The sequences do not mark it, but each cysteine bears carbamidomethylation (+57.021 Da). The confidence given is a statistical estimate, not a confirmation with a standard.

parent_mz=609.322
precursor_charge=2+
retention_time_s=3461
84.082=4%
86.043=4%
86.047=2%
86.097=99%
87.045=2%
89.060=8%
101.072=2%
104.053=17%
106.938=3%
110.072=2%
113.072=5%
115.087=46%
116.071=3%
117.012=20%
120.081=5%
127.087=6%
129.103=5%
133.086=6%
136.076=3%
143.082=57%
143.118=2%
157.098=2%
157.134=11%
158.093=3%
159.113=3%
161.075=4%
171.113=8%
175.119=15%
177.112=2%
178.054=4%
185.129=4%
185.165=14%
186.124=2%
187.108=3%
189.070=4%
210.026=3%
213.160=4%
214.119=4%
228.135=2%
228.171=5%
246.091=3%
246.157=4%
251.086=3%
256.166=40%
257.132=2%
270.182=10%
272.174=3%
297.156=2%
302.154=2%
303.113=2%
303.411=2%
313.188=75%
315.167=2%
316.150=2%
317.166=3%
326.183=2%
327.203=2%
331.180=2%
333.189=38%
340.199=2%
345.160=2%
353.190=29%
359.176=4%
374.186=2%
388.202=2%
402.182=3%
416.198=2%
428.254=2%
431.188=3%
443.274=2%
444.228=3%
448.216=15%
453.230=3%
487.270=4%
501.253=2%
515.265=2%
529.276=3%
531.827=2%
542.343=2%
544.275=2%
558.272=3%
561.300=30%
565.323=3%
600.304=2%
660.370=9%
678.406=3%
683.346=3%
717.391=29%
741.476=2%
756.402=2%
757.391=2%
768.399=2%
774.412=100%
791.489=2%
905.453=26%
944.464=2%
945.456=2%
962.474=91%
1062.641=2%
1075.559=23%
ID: [+43.0058]-VIGMGGVLDSAR (85%)
Modifications: carbamylation on the N-terminus
Monoisotopic mass: 1216.6234 Da
Bonds covered: 11 of 11
From protein: Malate dehydrogenase (mdh, A0A0S4KND2)
Residues the ladder does not order: none
Peak identities: y8 at 774.41, imm(L/I) at 86.10, y10 at 962.47, b3 at 313.19, b1 at 143.08, a1 at 115.09, b2 at 256.17, y3 at 333.19, y5 at 561.30, y7 at 717.39, y9 at 905.45, y11 at 1075.56, imm(M) at 104.05, y1 at 175.12, y4 at 448.22, int. VL-CO at 185.17, int. GVL at 270.18, y6 at 660.37, int. IG at 171.11, a2 at 228.17, int. GV-CO at 129.10, int. GM-CO at 161.08, int. VL at 213.16, int. GM at 189.07, y2 at 246.16, int. GGV at 214.12, int. IGMG at 359.18, b4 at 444.23, y11-H2O(2+) at 529.28, int. GMG at 246.09, b6 at 558.27, y1-NH3 at 158.09, y9(2+) at 453.23, y4-NH3 at 431.19, int. MGGV at 345.16, int. GV at 157.10, int. GMGG at 303.11, y5-NH3 at 544.28, int. IG-CO at 143.12, y10-NH3 at 945.46, y8-H2O at 756.40, y8-NH3 at 757.39, int. IGM at 302.15, b5 at 501.25, y10-H2O at 944.46, int. LDS at 316.15, int. GGVL at 327.20

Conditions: The origin of the sample is Candidatus Nitrospira inopinata. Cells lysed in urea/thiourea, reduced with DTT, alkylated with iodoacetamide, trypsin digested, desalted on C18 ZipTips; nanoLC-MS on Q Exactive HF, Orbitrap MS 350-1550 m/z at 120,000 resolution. For digestion, trypsin was used. Fragmentation was carried out by HCD, with Q Exactive HF as the instrument.